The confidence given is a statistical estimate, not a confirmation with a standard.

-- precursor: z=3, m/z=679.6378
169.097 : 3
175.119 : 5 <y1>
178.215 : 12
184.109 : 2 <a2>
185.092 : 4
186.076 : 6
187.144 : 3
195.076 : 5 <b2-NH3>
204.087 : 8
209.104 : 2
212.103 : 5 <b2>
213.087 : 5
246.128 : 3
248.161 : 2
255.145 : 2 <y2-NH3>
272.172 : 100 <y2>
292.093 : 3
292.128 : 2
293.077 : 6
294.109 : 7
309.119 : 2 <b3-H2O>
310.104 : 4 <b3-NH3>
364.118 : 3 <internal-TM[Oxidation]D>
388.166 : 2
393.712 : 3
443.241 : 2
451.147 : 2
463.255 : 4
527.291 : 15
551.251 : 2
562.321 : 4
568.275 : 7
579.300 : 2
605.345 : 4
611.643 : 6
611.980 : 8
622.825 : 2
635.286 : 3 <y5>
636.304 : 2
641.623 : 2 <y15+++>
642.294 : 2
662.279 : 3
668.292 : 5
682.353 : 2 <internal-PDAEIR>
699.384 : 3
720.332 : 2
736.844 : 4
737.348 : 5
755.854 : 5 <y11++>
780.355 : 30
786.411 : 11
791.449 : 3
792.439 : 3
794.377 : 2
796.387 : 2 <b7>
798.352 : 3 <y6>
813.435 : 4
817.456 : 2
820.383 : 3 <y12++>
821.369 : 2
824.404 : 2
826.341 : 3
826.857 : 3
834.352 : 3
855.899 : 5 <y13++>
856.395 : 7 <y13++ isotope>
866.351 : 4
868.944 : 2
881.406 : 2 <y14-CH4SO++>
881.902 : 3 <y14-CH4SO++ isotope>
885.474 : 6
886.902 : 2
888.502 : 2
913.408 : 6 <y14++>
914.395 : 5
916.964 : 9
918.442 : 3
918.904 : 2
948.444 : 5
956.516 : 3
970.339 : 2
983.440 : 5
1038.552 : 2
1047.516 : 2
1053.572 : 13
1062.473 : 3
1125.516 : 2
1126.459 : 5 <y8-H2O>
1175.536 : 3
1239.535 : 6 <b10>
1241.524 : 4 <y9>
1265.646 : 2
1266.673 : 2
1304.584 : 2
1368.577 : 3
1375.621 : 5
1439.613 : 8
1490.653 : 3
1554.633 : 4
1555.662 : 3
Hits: {"NPDAEIRPWC[Carbamidomethyl]YTM[Oxidation]DPR": "99%"}
Monoisotopic mass: 2035.8880 Da | Explained intensity: 36% | Backbone bonds with an ion: 10 of 15 | Measured neutral mass: 2035.892 Da

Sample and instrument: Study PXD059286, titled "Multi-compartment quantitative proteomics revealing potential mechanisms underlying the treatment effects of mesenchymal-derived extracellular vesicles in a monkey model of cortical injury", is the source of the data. The sample was sourced from Macaca mulatta. Sample details: material: depleted plasma; health: cortical injury of primary motor cortex; time: 14 days after injury (before second infusion). Proteins were subjected to digestion with trypsin. These are HCD spectra acquired on Orbitrap Fusion Lumos.